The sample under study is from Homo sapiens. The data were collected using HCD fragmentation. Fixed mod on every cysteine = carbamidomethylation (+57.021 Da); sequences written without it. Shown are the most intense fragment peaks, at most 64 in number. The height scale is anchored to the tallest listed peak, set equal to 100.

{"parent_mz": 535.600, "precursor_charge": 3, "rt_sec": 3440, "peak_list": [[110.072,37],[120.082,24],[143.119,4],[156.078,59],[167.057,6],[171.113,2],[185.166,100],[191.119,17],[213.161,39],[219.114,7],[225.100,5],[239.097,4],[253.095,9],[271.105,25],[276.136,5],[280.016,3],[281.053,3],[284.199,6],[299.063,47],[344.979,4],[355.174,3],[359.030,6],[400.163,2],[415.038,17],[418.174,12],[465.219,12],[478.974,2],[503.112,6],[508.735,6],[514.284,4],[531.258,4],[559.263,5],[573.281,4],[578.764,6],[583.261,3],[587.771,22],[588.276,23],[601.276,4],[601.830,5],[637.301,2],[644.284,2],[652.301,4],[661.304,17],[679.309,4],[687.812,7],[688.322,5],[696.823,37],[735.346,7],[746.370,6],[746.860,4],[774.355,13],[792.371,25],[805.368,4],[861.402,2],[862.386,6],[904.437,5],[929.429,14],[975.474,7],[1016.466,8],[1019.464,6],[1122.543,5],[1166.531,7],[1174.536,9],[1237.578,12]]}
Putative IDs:
* LVAFGTSHGFGLFDH	90%
PTMs: none; Matched intensity: 74%; Cleavages seen: 13 of 14; Organism: Homo sapiens; Measured neutral mass: 1603.778 Da; Order not shown by the fragments: L1-V2
Peak labels:
y_1 156.078
y_2 271.105
y_3 418.174
y_4 531.258
y_5 588.276
y_6 735.346
y_7 792.371
y_8 929.429
y_8++ 465.219
y_9 1016.466
y_9++ 508.735
y_10++ 559.263
y_11 1174.536
y_11++ 587.771
y_12++ 661.304
y_13++ 696.823
b_2 213.161
b_3 284.199
y_2-H2O 253.095
y_3-H2O 400.163
y_7-H2O 774.355
y_11-H2O++ 578.764
y_12-H2O++ 652.301
y_13-H2O++ 687.812
a_2 185.166
VA-CO internal 143.119
VA internal 171.113
AF-CO internal 191.119
AF internal 219.114
SH internal 225.100
AFG internal 276.136
Imm-H 110.072
Imm-F 120.082